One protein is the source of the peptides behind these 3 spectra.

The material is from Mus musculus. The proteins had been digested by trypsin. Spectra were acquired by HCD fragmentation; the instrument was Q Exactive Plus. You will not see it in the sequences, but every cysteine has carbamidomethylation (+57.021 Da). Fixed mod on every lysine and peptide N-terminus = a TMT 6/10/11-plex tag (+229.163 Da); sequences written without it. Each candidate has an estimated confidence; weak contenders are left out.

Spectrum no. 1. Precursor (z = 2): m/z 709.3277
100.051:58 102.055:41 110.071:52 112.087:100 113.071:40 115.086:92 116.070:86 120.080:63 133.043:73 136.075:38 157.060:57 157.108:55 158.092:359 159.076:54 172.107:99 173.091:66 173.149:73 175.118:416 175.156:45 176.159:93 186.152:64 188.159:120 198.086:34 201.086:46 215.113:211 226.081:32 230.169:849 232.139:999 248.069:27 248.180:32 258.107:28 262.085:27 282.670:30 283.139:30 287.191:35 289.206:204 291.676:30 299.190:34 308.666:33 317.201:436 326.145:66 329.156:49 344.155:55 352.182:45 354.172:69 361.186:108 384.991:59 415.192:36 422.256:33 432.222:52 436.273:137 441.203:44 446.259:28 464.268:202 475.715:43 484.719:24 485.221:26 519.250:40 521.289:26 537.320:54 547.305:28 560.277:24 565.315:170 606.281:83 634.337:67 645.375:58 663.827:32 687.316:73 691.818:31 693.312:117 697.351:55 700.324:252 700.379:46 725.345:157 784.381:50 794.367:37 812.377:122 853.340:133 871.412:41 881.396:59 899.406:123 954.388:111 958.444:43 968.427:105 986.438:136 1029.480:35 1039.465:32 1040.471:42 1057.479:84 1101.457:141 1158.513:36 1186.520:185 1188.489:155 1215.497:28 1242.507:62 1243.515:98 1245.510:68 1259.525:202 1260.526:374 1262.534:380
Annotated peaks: 175.118 y_1 +R, 232.139 y_2 +G, 432.222 y_4 +AE, 519.250 y_5 +S, 606.281 y_6 +S, 693.312 y_7 +S, 853.340 y_8 +C, 954.388 y_9 +T, 1101.457 y_10 +F, 317.201 b_1 +S, 464.268 b_2 +F, 565.315 b_3 +T, 725.345 b_4 +C, 812.377 b_5 +S, 899.406 b_6 +S, 986.438 b_7 +S, 1057.479 b_8 +A, 1186.520 b_9 +E, 157.108 y_1-H2O, 158.092 y_1-NH3, 215.113 y_2-NH3, 344.155 y_3-NH3, 415.192 y_4-NH3, 446.259 b_2-H2O, 547.305 b_3-H2O, 794.367 b_5-H2O, 881.396 b_6-H2O, 968.427 b_7-H2O, 1039.465 b_8-H2O, 289.206 a_1, 436.273 a_2, 537.320 a_3, 697.351 a_4, 784.381 a_5, 871.412 a_6, 958.444 a_7, 1029.480 a_8, 700.324 precursor-H2O²⁺, 159.076 internal SA, 173.091 internal AE-CO, 201.086 internal AE, 248.069 internal CS, 258.107 internal AEG, 262.085 internal TC, 102.055 E immonium, 112.087 R-NH3 immonium, 120.080 F immonium, 133.043 C(cam) immonium, 230.169 tag ion, 1040.471 b_8-H2O+i
Best candidate: SFTCSSSAEGR
Chance of being right: 99%
Alternative assignments: n/a

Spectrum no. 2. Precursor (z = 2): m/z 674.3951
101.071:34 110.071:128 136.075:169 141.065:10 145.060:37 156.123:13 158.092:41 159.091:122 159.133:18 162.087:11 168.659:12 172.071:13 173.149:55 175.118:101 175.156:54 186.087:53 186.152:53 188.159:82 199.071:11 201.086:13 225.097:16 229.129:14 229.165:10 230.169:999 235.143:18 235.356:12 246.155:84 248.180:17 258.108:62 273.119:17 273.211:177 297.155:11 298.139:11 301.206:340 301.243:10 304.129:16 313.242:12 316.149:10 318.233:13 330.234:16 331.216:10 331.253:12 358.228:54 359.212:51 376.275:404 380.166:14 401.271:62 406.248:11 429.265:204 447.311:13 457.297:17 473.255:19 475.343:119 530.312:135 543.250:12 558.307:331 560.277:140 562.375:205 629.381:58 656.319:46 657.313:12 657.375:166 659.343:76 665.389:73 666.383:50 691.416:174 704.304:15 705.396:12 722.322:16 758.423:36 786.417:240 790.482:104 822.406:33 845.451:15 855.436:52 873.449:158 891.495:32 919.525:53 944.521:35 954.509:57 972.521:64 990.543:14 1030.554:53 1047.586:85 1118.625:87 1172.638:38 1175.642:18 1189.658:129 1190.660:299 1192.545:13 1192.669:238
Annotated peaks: 376.275 y_1 +K, 475.343 y_2 +V, 562.375 y_3 +S, 691.416 y_4 +E, 790.482 y_5 +V, 919.525 y_6 +E, 1047.586 y_7 +Q, 301.206 b_1 +A, 429.265 b_2 +Q, 558.307 b_3 +E, 657.375 b_4 +V, 786.417 b_5 +E, 873.449 b_6 +S, 972.521 b_7 +V, 1030.554 y_7-NH3, 855.436 b_6-H2O, 954.509 b_7-H2O, 273.211 a_1, 401.271 a_2, 530.312 a_3, 629.381 a_4, 758.423 a_5, 845.451 a_6, 944.521 a_7, 665.389 precursor-H2O²⁺, 258.108 internal QE, 298.139 internal VES-H2O, 316.149 internal VES, 101.071 Q immonium, 230.169 tag ion
Best candidate: AQEVESVK
Chance of being right: 99%
Alternative assignments: n/a

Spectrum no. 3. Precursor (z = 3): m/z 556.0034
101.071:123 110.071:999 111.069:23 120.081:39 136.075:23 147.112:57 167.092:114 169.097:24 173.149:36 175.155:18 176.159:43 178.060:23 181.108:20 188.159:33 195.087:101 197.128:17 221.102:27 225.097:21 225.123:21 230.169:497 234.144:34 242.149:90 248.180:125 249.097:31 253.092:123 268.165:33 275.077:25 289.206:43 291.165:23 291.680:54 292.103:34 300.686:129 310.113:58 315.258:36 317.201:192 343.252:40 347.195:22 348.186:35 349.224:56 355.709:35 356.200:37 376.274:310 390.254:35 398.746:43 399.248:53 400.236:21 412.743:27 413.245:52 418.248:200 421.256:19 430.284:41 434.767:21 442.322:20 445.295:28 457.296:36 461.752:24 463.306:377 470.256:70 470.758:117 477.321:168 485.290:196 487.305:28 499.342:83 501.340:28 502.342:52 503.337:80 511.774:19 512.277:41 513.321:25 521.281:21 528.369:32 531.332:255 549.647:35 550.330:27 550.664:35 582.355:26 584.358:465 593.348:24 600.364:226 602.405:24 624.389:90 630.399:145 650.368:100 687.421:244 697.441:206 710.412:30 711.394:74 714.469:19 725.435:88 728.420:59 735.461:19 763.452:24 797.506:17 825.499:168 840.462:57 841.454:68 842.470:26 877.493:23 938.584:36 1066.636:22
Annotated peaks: 376.274 y_1 +K, 463.306 y_2 +S, 600.364 y_3 +H, 300.686 y_3²⁺, 728.420 y_4 +Q, 421.256 y_5²⁺ +L, 317.201 b_1 +S, 485.290 b_3 +PA, 584.358 b_4 +V, 697.441 b_5 +L, 825.499 b_6 +Q, 938.584 b_7 +L, 1066.636 b_8 +Q, 445.295 y_2-H2O, 582.355 y_3-H2O, 291.680 y_3-H2O²⁺, 710.412 y_4-H2O, 711.394 y_4-NH3, 355.709 y_4-H2O²⁺, 356.200 y_4-NH3²⁺, 412.743 y_5-NH3²⁺, 593.348 b_9-H2O²⁺, 289.206 a_1, 457.296 a_3, 797.506 a_6, 550.330 precursor-NH3³⁺, 169.097 internal PA, 225.097 internal HS, 242.149 internal LQ, 268.165 internal PAV, 101.071 Q immonium, 110.071 H immonium, 230.169 tag ion, 550.664 precursor-NH3³⁺+i
Best candidate: SPAVLQLQHSK
Chance of being right: 99%
Alternative assignments: n/a

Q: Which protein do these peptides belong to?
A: Phosphatidylinositol 3,4,5-trisphosphate 5-phosphatase 1 (Inpp5d, Q9ES52).

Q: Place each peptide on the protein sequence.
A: AQEVESVK (1064-1071), SFTCSSSAEGR (1090-1100), SPAVLQLQHSK (1152-1162).

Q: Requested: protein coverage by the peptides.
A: Covered residues: 30/1191 (3%).